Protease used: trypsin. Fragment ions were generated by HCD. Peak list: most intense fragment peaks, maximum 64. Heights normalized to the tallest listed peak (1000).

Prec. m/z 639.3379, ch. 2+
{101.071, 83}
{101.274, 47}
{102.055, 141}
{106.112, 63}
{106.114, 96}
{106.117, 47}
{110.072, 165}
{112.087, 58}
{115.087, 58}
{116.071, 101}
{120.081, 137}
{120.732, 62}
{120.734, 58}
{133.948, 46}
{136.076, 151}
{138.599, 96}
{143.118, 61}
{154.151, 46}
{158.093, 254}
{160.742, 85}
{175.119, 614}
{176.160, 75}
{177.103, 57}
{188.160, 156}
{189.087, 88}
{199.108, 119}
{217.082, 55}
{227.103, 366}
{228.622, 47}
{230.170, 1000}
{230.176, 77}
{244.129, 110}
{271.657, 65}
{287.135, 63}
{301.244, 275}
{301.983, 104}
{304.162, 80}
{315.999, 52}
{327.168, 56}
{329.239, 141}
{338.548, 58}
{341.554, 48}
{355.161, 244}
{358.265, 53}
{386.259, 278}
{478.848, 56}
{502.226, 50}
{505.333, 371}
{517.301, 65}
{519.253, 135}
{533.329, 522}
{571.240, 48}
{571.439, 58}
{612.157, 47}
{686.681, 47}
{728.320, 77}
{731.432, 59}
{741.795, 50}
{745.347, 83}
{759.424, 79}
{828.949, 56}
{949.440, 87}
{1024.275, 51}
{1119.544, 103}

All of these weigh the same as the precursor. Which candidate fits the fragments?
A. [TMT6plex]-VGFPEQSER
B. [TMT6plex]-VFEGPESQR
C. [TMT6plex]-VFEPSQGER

Selected: A, [TMT6plex]-VGFPEQSER.

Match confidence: very high, 99%
Peaks accounted for: [(101.071, "Imm-Q"), (102.055, "Imm-E"), (112.087, "Imm-R-NH3"), (120.081, "Imm-F"), (158.093, "y1-NH3"), (175.119, "y1"), (189.087, "int(SE-CO)"), (199.108, "int(PE-CO)"), (217.082, "int(SE)"), (227.103, "int(PE)"), (230.170, "cleaved tag"), (287.135, "y2-NH3"), (301.244, "a1"), (304.162, "y2"), (329.239, "b1"), (355.161, "int(PEQ)"), (358.265, "a2"), (386.259, "b2"), (502.226, "y4-NH3"), (505.333, "a3"), (519.253, "y4"), (533.329, "b3"), (571.240, "int(PEQSE)"), (728.320, "y6-NH3"), (731.432, "a5"), (745.347, "y6"), (759.424, "b5"), (949.440, "y8")]